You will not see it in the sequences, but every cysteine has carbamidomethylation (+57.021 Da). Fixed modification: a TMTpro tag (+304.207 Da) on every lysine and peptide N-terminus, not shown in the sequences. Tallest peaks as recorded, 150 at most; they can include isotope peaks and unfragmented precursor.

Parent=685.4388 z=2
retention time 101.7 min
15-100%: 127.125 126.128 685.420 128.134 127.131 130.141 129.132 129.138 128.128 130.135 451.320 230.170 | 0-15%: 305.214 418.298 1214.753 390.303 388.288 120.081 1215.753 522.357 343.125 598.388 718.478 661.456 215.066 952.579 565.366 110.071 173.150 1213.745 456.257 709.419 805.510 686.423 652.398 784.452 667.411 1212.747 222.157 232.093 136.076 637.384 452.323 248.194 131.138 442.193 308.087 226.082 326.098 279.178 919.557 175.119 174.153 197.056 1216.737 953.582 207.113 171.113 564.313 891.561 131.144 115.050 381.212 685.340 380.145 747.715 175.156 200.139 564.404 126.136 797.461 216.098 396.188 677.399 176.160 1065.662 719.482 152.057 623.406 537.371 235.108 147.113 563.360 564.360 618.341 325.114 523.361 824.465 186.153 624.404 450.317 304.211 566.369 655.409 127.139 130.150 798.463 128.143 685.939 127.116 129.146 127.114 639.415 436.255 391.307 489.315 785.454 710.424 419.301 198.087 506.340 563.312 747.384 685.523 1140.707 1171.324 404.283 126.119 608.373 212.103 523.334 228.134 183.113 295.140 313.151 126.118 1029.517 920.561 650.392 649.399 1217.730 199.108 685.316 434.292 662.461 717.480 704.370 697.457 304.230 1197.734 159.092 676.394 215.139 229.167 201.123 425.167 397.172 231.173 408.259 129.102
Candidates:
  IFSGPLK: very high, 99%
Molecular formula: C53[13C]14H110N10[15N]4O15
Calculated mass: 1368.8626 Da
Intensity explained: 79%
Bond coverage: 6 of 6
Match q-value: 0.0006
Taxon: Homo sapiens
Observed mass: 1368.863 Da
Assignments: 127.125: tag reporter | 126.128: tag reporter | 128.134: tag reporter | 127.131: tag reporter | 130.141: tag reporter | 129.132: tag reporter | 129.138: tag reporter | 128.128: tag reporter | 130.135: tag reporter | 451.320: y1+ | 305.214: intact tag | 418.298: b1+ | 390.303: a1+ | 120.081: imm(F) | 718.478: y4+ | 661.456: y3+ | 952.579: y6+ | 565.366: b2+ | 709.419: b4+ | 805.510: y5+ | 652.398: b3+ | 452.323: y1+ M+1 | 131.138: tag reporter | 919.557: b6+ | 953.582: y6+ M+1 | 891.561: a6+ | 131.144: tag reporter | 564.404: y2+ | 126.136: tag reporter | 719.482: y4+ M+1 | 537.371: a2+ | 566.369: b2+ M+1 | 127.139: tag reporter | 128.143: tag reporter | 391.307: a1+ M+1 | 710.424: b4+ M+1 | 419.301: b1+ M+1 | 126.119: tag reporter | 126.118: tag reporter | 920.561: b6+ M+1 | 434.292: y1-NH3+ | 662.461: y3+ M+1

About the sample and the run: The biological source of the sample is Homo sapiens. Digestion protease: trypsin. These are HCD spectra acquired on Orbitrap Exploris 480.